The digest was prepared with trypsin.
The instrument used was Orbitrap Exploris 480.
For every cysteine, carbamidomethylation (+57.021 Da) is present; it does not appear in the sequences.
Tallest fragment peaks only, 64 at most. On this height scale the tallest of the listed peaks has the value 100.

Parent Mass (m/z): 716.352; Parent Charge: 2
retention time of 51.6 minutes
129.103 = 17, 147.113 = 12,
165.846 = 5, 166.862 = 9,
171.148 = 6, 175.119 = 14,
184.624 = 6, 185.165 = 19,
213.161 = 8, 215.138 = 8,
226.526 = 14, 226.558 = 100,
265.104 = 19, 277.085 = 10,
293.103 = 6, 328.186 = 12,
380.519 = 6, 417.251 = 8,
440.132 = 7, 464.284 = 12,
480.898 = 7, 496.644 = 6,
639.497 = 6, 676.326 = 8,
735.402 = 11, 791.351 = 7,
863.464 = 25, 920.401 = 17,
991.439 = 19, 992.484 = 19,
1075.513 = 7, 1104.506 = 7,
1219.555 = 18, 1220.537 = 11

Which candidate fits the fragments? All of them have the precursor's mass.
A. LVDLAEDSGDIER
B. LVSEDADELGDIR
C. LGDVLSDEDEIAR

Option A. Looking at matched b and y ions, we get 10 for A, 3 for B and 1 for C.

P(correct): 0.99
Explained peaks:
175.119	y1
417.251	y3
676.326	y6
791.351	y7
920.401	y8
991.439	y9
1104.506	y10
1219.555	y11
213.161	b2
328.186	b3
185.165	a2